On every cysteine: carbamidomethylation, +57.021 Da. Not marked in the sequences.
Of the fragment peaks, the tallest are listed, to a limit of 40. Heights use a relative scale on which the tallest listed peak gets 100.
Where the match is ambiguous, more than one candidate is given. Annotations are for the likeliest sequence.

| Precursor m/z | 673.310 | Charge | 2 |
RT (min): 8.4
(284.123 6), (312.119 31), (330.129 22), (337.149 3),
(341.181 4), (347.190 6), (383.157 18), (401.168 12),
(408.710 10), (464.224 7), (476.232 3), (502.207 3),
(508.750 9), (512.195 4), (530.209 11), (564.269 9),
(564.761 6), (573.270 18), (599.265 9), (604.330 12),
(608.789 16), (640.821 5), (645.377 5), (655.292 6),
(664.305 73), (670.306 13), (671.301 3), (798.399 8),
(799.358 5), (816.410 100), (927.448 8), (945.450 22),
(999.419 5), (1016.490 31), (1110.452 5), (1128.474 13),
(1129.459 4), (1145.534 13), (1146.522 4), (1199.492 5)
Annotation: b3-18 312.119; b3 330.129; int PDK 341.181; y3 347.190; b4-18 383.157; b4 401.168; y7^2 408.710; y8-18^2 464.224; y4 476.232; y9^2 508.750; b5-18 512.195; b5 530.209; y10-18^2 564.269; y10-17^2 564.761; y10^2 573.270; int PDKEE 599.265; y5 604.330; y11^2 608.789; prec-18^2 664.305; int PDKEEA 670.306; y7-18 798.399; y7 816.410; y8-18 927.448; y8 945.450; b9 999.419; y9 1016.490; b10-18 1110.452; b10 1128.474; y10 1145.534; b11 1199.492
Call: EAEAEPDKEEAK (99%)
Monoisotopic mass: 1344.6045 Da; Intensity explained: 92%; Bonds covered: 10 of 11; Neutral mass: 1344.605 Da; Specificity: one end was not made by the enzyme

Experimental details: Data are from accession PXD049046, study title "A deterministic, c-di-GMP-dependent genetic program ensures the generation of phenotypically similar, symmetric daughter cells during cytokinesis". Sample: Myxococcus xanthus. Experimental condition: material: cells; treatment: biotin 100 µM and cephalexin 35 µg/ml; time: 4 h; medium: 1% CTT liquid medium; extract: streptavidin enrichment of biotinylated proteins, on-bead tryptic digest. Digested with trypsin. Fragmentation by HCD; spectra measured on Orbitrap Exploris 480.